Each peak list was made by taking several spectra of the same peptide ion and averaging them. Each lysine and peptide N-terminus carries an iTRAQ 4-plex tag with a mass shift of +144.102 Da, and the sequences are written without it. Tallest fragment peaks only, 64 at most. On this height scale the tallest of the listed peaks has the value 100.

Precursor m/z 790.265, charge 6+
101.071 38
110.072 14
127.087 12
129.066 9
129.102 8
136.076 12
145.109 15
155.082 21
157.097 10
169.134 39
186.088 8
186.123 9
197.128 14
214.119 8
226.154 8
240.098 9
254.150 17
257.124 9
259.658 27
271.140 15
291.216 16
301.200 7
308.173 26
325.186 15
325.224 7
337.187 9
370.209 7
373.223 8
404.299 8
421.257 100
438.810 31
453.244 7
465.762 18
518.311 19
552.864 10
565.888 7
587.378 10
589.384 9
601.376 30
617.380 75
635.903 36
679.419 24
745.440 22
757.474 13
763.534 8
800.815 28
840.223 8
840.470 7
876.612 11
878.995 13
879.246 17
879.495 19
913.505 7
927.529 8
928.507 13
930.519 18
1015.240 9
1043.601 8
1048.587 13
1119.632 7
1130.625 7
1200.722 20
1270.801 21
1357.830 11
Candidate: YIPVQQGPVGVNVTYGGDHIPKSPFSVGVSPS(ph)LDLSKIK, 0.85
PTMs: phosphorylation on S32
Protein: Filamin-A (Flna, Q8BTM8)
Location: 937-975
Taxon: Mus musculus
Residues whose order the peaks leave open: Q6-G7, P8-S32, L33-D34, S36-K37
Peaks accounted for: imm. Q at 101.071; imm. H at 110.072; internal-GP-CO at 127.087; internal-VG-CO at 129.102; imm. Y at 136.076; whole tag at 145.109; internal-GP at 155.082; internal-VG at 157.097; internal-PV-CO at 169.134; internal-QG at 186.088; internal-VN-CO at 186.123; internal-PV at 197.128; internal-VN at 214.119; internal-GPV at 254.150; internal-QQ at 257.124; internal-GVN at 271.140; y1 at 291.216; b1 at 308.173; internal-PVQ at 325.186; internal-VGVN at 370.209; y2 at 404.299; b2 at 421.257; y5^2+ at 438.810; internal-PVQQ at 453.244; b3 at 518.311; y7^2+ at 552.864; y8-H3PO4^2+ at 587.378; a4 at 589.384; b4 at 617.380; y9-H3PO4^2+ at 635.903; y10-H3PO4^2+ at 679.419; b5 at 745.440; y4 at 763.534; y5 at 876.612; b7 at 930.519; y19-H3PO4^2+ at 1200.722; y9-H3PO4 at 1270.801; y10-H3PO4 at 1357.830

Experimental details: Source species: Mus musculus. Fragmentation was carried out by HCD.